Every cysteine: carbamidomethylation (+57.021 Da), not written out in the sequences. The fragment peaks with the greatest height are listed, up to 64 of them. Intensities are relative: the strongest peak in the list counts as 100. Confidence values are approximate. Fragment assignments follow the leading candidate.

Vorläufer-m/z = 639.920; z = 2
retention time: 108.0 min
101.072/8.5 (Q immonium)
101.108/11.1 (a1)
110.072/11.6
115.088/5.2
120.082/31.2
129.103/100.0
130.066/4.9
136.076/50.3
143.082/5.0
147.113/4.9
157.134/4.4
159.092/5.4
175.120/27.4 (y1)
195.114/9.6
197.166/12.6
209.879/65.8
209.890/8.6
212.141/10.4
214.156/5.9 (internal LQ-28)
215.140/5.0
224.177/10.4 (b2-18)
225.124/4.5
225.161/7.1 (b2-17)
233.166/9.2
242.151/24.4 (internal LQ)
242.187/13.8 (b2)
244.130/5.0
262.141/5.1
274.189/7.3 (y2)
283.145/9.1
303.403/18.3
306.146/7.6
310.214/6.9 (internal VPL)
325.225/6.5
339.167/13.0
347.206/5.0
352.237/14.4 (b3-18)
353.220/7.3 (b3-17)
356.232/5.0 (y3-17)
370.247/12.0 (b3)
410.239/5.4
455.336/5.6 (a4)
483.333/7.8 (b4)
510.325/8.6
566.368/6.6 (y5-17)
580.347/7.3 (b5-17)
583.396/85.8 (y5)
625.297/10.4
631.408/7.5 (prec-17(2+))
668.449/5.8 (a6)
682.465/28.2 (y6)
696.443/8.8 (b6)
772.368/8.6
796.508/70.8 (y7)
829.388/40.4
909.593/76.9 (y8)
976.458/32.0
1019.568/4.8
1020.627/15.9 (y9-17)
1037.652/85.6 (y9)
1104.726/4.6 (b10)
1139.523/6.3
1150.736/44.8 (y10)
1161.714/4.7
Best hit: KLQLNVPLVVR (confidence 99%)
Molecular formula: C59H107N17O14
Explained intensity: 54%
Cleavages seen: 8 of 10
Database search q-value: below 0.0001

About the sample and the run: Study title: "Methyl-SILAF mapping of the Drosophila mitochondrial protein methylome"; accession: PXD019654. Organism(s): Drosophila melanogaster. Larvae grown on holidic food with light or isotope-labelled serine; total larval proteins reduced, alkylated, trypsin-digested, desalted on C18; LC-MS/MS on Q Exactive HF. The protease used was trypsin. Fragmentation technique: HCD.